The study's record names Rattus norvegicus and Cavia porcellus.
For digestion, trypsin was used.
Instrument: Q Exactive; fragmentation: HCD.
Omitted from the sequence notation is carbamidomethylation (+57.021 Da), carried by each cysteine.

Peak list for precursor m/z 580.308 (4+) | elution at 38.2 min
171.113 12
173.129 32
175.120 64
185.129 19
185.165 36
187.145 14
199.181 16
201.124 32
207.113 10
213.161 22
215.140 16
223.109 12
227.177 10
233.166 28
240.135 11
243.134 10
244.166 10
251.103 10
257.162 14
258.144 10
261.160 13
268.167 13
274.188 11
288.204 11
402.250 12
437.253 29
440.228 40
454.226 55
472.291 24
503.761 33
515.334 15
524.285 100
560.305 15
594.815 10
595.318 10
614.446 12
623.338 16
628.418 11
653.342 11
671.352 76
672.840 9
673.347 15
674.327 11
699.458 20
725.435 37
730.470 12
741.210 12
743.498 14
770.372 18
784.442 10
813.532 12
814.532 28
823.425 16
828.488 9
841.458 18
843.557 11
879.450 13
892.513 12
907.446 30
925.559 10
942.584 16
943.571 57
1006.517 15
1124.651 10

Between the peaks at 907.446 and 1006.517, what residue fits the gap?
That is a gap of 99.071, so it matches valine (V) (residue mass 99.068).

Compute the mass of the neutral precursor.
The value is 2317.203 Da, the product of (m/z − 1.00728) and 4.

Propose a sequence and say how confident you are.
SLLHGDFHVLSSSPGLFSYVR
Certainty: high, 99%
Close rivals: n/a

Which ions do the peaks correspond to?
GL internal 171.113 | a(2) 173.129 | y(1) 175.120 | VL-CO internal 185.165 | LL-CO internal 199.181 | b(2) 201.124 | VL internal 213.161 | SY-CO internal 223.109 | LL internal 227.177 | LF-CO internal 233.166 | SY internal 251.103 | y(2)-NH3 257.162 | LF internal 261.160 | PGL internal 268.167 | y(2) 274.188 | y(3) 437.253 | b(8)++ 454.226 | b(9)++ 503.761 | y(4) 524.285 | b(10)++ 560.305 | b(11)-H2O++ 594.815 | b(11)-H2O++ isotope 595.318 | y(5)-H2O 653.342 | y(5) 671.352 | y(6) 784.442 | y(7) 841.458 | a(8) 879.450 | b(8) 907.446 | b(9) 1006.517

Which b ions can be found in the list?
b2, b8, b9 and b10.

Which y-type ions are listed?
y1, y2, y3, y4, y5, y6 and y7.